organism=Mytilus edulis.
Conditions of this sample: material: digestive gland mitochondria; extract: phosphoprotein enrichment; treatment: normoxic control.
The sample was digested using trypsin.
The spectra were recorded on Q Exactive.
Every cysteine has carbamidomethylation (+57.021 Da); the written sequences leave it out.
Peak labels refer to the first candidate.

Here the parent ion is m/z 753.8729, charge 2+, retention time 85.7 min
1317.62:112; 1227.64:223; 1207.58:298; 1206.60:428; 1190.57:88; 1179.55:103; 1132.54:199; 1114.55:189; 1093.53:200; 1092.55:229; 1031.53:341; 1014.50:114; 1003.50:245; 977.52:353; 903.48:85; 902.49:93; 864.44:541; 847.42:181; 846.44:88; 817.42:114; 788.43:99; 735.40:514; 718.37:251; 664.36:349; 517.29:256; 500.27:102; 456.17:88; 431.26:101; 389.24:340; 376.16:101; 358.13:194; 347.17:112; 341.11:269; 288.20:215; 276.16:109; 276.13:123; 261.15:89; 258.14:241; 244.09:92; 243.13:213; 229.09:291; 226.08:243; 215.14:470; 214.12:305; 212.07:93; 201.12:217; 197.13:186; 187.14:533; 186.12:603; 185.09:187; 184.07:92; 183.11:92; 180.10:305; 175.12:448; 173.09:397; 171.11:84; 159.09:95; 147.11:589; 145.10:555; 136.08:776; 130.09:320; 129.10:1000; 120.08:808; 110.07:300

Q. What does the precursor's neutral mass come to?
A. 1505.731 Da, which is the difference m/z − 1.00728 multiplied by 2.

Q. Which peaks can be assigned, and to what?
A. y1 147.11, y2 276.16, y3 389.24, y4 517.29, y5 664.36, y6 735.40, y7 864.44, y8 977.52, y9 1092.55, y10 1206.60, b2 173.09, y1-H2O 129.10, y1-NH3 130.09, y2-H2O 258.14, y4-NH3 500.27, y6-NH3 718.37, y7-H2O 846.44, y7-NH3 847.42, y11-NH3 1317.62, a2 145.10, internal-AFQ 347.17, internal-QND 358.13, imm(F) 120.08

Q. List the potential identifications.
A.
* TAQNDLEAFQLEK: very strong

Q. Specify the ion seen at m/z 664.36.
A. The ion y5 gives the peak at m/z 664.36; it corresponds to the last 5 residues (FQLEK), charge 1+.

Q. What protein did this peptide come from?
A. CFAP44 (MEDL_50298, A0A8S3U6V3), residues 1283 to 1295; number of other genes with the same peptide: 1.

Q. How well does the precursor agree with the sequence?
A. Expected m/z 753.8754; deviation -3.3 ppm.

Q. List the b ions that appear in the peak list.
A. b2.